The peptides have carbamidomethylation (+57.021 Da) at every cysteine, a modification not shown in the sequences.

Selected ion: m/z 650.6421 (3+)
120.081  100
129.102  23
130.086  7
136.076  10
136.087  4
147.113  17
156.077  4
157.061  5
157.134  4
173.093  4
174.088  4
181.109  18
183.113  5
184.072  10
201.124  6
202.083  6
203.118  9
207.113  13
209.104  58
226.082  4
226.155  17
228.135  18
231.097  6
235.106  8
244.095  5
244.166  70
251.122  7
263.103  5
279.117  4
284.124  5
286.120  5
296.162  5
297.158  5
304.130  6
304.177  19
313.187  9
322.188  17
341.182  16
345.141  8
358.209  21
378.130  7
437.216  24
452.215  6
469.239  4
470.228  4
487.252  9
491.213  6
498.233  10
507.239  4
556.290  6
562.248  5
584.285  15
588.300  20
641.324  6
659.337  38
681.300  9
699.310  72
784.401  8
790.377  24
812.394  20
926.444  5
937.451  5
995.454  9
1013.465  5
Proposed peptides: {"HAIDFDLNSFMATENPK": "confident, 99%"}
PTMs: none | Theoretical neutral mass: 1948.8989 Da | Mass error: +2.8 ppm | Matched intensity: 91% | Bonds covered: 15 of 16 | Protein: Uncharacterized protein (TDE_1327, Q73N29) | Residues whose order the peaks leave open: H1-A2
Fragment assignments:
120.08,immonium F
129.10,y1-H2O+
130.09,y1-NH3+
147.11,y1+
173.09,int(AT)
174.09,int(NS-CO)
181.11,a2+
184.07,int(NS-H2O)
202.08,int(NS)
207.11,int(SF-CO)
209.10,b2+
226.08,int(EN-H2O)
226.16,y2-H2O+
228.14,int(LN)
231.10,int(TE)
235.11,int(SF)
244.10,int(EN)
244.17,y2+
251.12,int(FM-CO)
263.10,int(DF)
279.12,int(FM)
286.12,int(MAT-H2O)
304.13,int(MAT)
304.18,b3-H2O+
322.19,b3+
341.18,y3-NH3+
345.14,int(TEN)
358.21,y3+
378.13,int(DFD)
437.22,b4+
469.24,y4-H2O+
470.23,y4-NH3+
487.25,y4+
491.21,int(IDFD)
498.23,b9-H2O++
507.24,b9++
556.29,a5+
584.29,b5+
588.30,y5+
641.32,y6-H2O+
659.34,y6+
681.30,b6-H2O+
699.31,b6+
784.40,a7+
790.38,y7+
812.39,b7+
926.44,b8+
937.45,y8+
995.45,b9-H2O+
1013.47,b9+

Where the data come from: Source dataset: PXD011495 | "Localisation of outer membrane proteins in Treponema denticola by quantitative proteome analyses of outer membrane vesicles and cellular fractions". The biological source of the sample is Treponema denticola ATCC 35405. Sample details: strain: ATCC 35405. Enzyme used for proteolysis: trypsin. Run on Q Exactive, fragmented with HCD.